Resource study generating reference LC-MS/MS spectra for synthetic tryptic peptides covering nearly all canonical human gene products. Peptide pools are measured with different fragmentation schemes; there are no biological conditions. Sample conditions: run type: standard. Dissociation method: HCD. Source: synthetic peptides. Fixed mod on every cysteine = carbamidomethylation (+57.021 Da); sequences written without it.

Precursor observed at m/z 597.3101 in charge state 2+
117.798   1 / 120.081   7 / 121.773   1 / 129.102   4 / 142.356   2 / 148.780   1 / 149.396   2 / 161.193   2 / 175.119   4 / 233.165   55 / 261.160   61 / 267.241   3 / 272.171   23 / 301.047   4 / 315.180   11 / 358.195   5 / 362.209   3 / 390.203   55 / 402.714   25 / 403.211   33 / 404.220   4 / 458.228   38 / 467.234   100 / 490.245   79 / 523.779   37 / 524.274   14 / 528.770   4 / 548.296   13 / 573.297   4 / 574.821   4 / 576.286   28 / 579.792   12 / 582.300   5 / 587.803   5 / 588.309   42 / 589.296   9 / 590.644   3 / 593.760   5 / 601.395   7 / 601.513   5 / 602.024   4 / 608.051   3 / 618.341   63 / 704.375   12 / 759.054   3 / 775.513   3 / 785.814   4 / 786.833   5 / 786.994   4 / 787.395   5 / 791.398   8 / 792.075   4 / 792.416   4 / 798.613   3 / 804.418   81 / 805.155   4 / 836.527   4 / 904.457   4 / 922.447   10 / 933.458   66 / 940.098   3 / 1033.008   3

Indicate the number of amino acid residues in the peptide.
9 residues in total.

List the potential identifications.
{"FLEWKSMPR": 0.99}

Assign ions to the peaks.
467.234 (y7 2+); 804.418 (y6); 490.245 (y4); 933.458 (y7); 618.341 (y5); 261.160 (b2); 390.203 (b3); 233.165 (a2); 588.309 (prec-H2O 2+); 458.228 (y7-H2O 2+); 523.779 (y8 2+); 403.211 (y3); 576.286 (b4); 402.714 (y6 2+); 272.171 (y2); 704.375 (b5); 315.180 (int(WK)); 922.447 (b7); 791.398 (b6); 120.081 (immonium F); 787.395 (y6-NH3); 175.119 (y1); 362.209 (a3)